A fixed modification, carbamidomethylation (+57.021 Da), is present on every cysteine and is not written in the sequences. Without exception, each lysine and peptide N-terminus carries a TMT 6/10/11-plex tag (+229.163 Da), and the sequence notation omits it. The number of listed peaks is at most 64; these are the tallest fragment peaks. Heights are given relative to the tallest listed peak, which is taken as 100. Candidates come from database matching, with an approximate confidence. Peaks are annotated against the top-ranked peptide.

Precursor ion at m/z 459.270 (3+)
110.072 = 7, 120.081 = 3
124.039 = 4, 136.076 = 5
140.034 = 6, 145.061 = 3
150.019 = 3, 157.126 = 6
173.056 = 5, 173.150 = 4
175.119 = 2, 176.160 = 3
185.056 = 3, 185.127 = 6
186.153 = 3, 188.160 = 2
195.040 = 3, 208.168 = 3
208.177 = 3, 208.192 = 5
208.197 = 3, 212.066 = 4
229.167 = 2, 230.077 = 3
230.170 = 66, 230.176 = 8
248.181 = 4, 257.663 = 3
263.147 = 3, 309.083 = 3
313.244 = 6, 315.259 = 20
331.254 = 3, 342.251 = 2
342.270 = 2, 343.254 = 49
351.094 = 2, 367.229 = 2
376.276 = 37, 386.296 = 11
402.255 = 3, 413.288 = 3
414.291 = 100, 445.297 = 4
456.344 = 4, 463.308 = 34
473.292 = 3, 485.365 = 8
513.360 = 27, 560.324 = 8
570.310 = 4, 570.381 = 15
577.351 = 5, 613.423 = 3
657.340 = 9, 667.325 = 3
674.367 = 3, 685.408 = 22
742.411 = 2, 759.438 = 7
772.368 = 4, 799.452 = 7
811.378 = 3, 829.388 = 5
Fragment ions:
y1	376.276
y2	463.308
y3	577.351
b1	343.254
b2	414.291
b3	513.360
b4	570.381
b5	685.408
b6	799.452
y2-H2O	445.297
y3-NH3	560.324
y4-NH3	674.367
a1	315.259
a2	386.296
a3	485.365
int GD-CO	145.061
int GD	173.056
int DN	230.077
intact tag	230.170
Leading candidate: LAVGDNNSK (near certain, 99%)
PTMs: only the fixed ones
Calculated monoisotopic mass: 1374.7873 Da
Backbone bonds with an ion: 8 of 8
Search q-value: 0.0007
Protein: Ras GTPase-activating-like protein IQGAP1 (IQGAP1, P46940)
Precursor neutral mass: 1374.788 Da
Order not fixed by the main ion series: none

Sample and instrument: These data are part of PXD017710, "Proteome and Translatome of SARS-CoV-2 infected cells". Sample species: Homo sapiens. Sample conditions: run type: fraction series; material: cells; fraction: 5. Protease used: trypsin. Spectra were acquired by HCD fragmentation; the instrument was Q Exactive HF.